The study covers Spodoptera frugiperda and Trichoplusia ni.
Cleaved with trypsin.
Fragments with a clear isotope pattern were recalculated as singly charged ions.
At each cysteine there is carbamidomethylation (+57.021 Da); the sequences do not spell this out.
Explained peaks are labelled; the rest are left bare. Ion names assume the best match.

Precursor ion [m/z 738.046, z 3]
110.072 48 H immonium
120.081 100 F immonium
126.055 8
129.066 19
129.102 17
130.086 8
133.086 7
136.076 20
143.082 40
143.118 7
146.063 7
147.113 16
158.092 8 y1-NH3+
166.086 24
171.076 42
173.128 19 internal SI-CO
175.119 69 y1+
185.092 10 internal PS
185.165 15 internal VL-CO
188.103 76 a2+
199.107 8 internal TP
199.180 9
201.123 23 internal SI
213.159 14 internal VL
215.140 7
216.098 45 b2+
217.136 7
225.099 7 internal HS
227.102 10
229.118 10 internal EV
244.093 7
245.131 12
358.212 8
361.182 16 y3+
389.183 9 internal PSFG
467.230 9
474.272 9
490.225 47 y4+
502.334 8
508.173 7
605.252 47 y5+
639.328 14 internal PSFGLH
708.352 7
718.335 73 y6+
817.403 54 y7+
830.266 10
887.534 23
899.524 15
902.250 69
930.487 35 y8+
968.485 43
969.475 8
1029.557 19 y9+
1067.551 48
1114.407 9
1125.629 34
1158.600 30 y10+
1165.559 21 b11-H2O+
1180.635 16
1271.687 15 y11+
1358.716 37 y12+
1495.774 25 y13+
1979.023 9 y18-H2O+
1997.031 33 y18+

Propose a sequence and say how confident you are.
NTPSFGLHSIEVLVLDEADR
Probability: 0.99
Other contenders: nothing close

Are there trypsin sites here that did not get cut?
None.